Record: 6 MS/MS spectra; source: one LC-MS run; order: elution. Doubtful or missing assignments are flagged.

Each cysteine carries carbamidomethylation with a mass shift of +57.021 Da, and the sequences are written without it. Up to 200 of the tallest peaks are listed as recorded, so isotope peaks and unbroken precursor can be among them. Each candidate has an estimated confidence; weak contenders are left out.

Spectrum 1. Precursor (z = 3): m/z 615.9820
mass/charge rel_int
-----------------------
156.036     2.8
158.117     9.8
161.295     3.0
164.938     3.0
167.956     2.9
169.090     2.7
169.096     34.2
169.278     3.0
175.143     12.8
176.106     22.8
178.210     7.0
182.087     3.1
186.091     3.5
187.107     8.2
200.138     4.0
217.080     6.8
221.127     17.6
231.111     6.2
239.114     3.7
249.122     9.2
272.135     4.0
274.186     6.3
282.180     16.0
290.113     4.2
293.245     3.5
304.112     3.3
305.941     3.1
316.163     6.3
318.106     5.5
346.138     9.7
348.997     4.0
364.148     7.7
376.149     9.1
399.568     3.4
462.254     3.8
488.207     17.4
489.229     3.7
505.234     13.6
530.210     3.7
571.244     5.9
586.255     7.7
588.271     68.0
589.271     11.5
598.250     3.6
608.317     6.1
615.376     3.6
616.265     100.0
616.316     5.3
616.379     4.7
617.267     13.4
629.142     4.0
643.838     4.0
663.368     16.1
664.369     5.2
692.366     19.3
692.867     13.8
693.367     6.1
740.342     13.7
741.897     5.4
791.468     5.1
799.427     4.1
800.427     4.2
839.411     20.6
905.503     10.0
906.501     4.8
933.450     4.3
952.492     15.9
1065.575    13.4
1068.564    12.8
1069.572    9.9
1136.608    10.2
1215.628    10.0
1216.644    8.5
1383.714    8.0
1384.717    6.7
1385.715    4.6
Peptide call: unknown

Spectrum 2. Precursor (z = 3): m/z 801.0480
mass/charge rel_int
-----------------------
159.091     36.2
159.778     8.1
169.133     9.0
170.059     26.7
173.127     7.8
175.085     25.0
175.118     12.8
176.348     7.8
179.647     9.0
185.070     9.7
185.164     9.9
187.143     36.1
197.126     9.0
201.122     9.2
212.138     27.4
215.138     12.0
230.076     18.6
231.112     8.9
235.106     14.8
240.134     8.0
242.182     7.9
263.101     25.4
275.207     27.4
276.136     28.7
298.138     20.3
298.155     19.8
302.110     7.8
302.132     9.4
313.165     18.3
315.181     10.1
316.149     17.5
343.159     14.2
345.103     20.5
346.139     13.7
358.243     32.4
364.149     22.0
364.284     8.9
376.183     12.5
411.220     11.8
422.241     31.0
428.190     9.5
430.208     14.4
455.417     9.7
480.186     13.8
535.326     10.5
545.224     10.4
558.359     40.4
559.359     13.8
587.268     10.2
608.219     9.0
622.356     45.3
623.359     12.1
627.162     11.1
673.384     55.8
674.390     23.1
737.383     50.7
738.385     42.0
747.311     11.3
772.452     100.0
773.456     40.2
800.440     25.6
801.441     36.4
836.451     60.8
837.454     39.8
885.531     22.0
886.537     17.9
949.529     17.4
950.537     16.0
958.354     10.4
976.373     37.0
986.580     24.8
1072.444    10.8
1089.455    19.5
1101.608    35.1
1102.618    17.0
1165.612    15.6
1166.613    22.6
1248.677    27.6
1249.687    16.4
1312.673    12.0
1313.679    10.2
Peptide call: WKDW[+15.9949]DNDLFDTIVDSLM[+15.9949]KK
ID confidence: 0.70
Not ruled out: anything else (confidence 0.30)
Fragment matches: 772.452 = y7-CH4SO+, 836.451 = y7+, 673.384 = y6-CH4SO+, 737.383 = y6+, 622.356 = y5+, 738.385 = y6+ iso1, 558.359 = y5-CH4SO+, 773.456 = y7-CH4SO+ iso1, 837.454 = y7+ iso1, 976.373 = b7+, 159.091 = immonium W, 1101.608 = y10-CH4SO+, 358.243 = y3-CH4SO+, 422.241 = y3+, 1248.677 = y11-CH4SO+, 275.207 = y2+, 986.580 = y9-CH4SO+, 674.390 = y6-CH4SO+ iso1, 1166.613 = y10+ iso1, 364.149 = FDT internal, 885.531 = y8-CH4SO+, 345.103 = DND internal, 298.138 = DSL-H2O internal, 298.155 = b2-NH3+, 1089.455 = b8+, 886.537 = y8-CH4SO+ iso1, 316.149 = DSL internal, 949.529 = y8+, 1102.618 = y10-CH4SO+ iso1, 1249.687 = y11-CH4SO+ iso1, 950.537 = y8+ iso1, 1165.612 = y10+, 430.208 = b3+, 343.159 = NDL internal, 480.186 = b7-NH3++, 559.359 = y5-CH4SO+ iso1, 346.139 = FDT-H2O internal, 376.183 = DLF internal, 623.359 = y5+ iso1, 1312.673 = y11+, 747.311 = b5+, 1072.444 = b8-NH3+, 535.326 = y4+, 545.224 = b8++, 958.354 = b7-H2O+, 1313.679 = y11+ iso1, 315.181 = b2+, 302.132 = VDS internal

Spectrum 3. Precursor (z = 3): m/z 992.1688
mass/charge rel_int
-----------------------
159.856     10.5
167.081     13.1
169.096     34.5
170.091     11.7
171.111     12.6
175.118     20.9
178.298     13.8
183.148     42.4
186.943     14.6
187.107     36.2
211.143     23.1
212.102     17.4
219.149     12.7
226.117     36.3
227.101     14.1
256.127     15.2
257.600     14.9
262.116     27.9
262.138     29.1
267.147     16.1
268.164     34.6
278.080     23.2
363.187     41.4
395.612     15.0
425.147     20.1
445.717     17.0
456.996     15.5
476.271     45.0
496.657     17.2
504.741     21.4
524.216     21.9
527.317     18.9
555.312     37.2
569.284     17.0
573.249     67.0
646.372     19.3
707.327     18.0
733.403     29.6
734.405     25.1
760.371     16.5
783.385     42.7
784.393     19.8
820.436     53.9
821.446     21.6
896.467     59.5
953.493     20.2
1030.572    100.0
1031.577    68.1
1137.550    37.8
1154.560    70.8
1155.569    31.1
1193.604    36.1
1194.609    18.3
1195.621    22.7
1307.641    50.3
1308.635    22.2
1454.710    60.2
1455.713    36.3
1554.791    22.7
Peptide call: DVDKDPLLGSNPAVVFNM[+31.9898]PLSSGLLTDK
ID confidence: 0.90
Not ruled out: none in contention
Fragment matches: 1030.572 = y10+, 1154.560 = b11+, 1031.577 = y10+ iso1, 573.249 = b5+, 1454.710 = y13+, 896.467 = b8+, 820.436 = y8+, 1307.641 = y12+, 476.271 = y4+, 783.385 = b7+, 183.148 = PL-CO internal, 363.187 = y3+, 555.312 = PLSSGL internal, 1455.713 = y13+ iso1, 187.107 = a2+, 1193.604 = y11+, 268.164 = PAV internal, 169.096 = PA internal, 1155.569 = b11+ iso1, 733.403 = y7+, 262.138 = y2+, 262.116 = FN internal, 734.405 = y7+ iso1, 278.080 = NM[+31.9898] internal, 211.143 = PL internal, 1195.621 = y11+ iso2, 1308.635 = y12+ iso1, 524.216 = VFNM[+31.9898] internal, 821.446 = y8+ iso1, 953.493 = b9+, 425.147 = FNM[+31.9898] internal, 784.393 = b7+ iso1, 646.372 = y6+, 1194.609 = y11+ iso1, 212.102 = NP internal, 171.111 = LG internal

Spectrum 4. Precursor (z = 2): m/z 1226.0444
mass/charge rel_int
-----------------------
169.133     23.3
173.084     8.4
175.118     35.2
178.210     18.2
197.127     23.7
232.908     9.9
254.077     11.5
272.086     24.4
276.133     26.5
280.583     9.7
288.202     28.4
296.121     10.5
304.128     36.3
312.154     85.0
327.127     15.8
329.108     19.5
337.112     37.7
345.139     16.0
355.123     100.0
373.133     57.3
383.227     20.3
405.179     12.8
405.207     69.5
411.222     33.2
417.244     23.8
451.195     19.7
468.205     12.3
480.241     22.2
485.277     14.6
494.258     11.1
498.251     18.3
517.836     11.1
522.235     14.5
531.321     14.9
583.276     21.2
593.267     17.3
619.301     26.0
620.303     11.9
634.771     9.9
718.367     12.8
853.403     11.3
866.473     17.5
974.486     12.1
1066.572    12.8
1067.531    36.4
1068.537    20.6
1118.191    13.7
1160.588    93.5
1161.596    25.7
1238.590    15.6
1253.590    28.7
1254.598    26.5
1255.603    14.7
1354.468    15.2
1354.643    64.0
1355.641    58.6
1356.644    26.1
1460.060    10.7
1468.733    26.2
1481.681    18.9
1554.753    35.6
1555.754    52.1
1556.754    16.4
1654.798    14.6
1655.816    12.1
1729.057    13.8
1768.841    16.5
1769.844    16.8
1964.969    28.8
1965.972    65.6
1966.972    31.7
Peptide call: [+26.0157]-NYFAAMM[+15.9949]VNEGEADALVTGYSR
ID confidence: 0.20
Not ruled out: [+26.0157]-NYFAAM[+15.9949]MVNEGEADALVTGYSR (confidence 0.15); anything else (confidence 0.65)
Same sequence; the site is what is uncertain.
Fragment matches under the best match: 304.128 = b2+, 175.118 = y1+, 276.133 = a2+, 583.276 = y5+, 451.195 = b3+, 1481.681 = y14+, 866.473 = y8+, 593.267 = b5+, 1238.590 = y12+, 522.235 = b4+

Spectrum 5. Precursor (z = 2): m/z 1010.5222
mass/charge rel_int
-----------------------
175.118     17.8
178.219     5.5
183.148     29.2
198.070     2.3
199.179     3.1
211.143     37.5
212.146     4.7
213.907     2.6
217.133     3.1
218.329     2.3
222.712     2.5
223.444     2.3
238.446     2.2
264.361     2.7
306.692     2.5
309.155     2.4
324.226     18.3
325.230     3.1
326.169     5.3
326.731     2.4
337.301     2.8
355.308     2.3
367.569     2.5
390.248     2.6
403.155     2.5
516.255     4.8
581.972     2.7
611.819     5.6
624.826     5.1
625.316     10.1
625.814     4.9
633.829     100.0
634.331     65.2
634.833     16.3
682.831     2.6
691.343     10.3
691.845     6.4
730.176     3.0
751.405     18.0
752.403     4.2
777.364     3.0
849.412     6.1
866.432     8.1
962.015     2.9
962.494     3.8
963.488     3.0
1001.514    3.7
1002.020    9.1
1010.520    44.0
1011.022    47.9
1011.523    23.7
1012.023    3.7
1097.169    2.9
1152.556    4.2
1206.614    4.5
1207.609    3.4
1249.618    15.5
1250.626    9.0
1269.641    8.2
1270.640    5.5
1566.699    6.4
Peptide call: [+26.0157]-ALLISDDPFRDFNTLTR
ID confidence: 0.90
Not ruled out: none in contention
Fragment matches: 633.829 = y10++, 634.331 = y10++ iso1, 1011.022 = precursor++ iso1, 1010.520 = precursor++, 211.143 = b2+, 183.148 = a2+, 1011.523 = precursor++ iso2, 324.226 = b3+, 751.405 = y6+, 175.118 = y1+, 634.833 = y10++ iso2, 1249.618 = y10-NH3+, 691.343 = y11++, 625.316 = y10-NH3++, 1250.626 = y10-NH3+ iso1, 1269.641 = b11+, 866.432 = y7+, 1566.699 = y13-NH3+, 691.845 = y11++ iso1, 849.412 = y7-NH3+, 1270.640 = b11+ iso1, 624.826 = y10-H2O++, 625.814 = y10-NH3++ iso1, 516.255 = DPFR internal, 212.146 = b2+ iso1, 752.403 = y6+ iso1, 1012.023 = precursor++ iso3, 1001.514 = precursor-H2O++, 325.230 = b3+ iso1, 777.364 = PFRDFN internal, 682.831 = y11-NH3++

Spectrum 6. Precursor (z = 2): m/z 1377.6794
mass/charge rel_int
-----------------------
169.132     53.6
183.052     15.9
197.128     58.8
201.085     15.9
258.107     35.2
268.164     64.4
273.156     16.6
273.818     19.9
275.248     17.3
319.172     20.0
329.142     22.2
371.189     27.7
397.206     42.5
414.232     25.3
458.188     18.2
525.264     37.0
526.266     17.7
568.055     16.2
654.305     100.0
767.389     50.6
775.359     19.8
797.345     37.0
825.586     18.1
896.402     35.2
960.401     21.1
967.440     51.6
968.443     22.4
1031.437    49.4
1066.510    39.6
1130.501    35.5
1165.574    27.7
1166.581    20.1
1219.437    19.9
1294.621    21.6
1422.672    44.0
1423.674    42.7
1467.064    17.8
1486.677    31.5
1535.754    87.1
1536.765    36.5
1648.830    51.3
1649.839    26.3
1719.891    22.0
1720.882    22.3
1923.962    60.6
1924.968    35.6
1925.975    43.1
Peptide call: PVAEQEIGFALLQEVVAYAETSM[+15.9949]SR
ID confidence: 0.90
Not ruled out: none in contention
Fragment matches: 654.305 = b6+, 1535.754 = y14-CH4SO+, 268.164 = b3+, 1923.962 = y18-CH4SO+, 197.128 = b2+, 169.132 = a2+, 967.440 = y9-CH4SO+, 767.389 = b7+, 1031.437 = y9+, 1422.672 = y13-CH4SO+, 1925.975 = y18-CH4SO+ iso2, 1423.674 = y13-CH4SO+ iso1, 397.206 = b4+, 1066.510 = y10-CH4SO+, 797.345 = y7+, 525.264 = b5+, 1536.765 = y14-CH4SO+ iso1, 1924.968 = y18-CH4SO+ iso1, 1130.501 = y10+, 258.107 = EQ internal, 896.402 = y8-CH4SO+, 1486.677 = y13+, 371.189 = QEI internal, 1165.574 = y11-CH4SO+, 968.443 = y9-CH4SO+ iso1, 1720.882 = y16-CH4SO+ iso1, 329.142 = AEQ internal, 1719.891 = y16-CH4SO+, 1294.621 = y12-CH4SO+, 960.401 = y8+, 1166.581 = y11-CH4SO+ iso1, 458.188 = AEQE internal, 526.266 = b5+ iso1, 201.085 = AE internal

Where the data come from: The biological source of the sample is Flavobacterium johnsoniae UW101. Cells fractionated into membrane, soluble and culture fluid; SDS-PAGE, 12 gel bands excised, in-gel trypsin digestion; label-free LC-MS/MS on Orbitrap Fusion Lumos. Conditions of this sample: strain: UW101; material: soluble fraction; extract: SDS-PAGE gel bands, trypsin digest. Peptides were generated by digestion with trypsin. Which instrument? Orbitrap Fusion Lumos.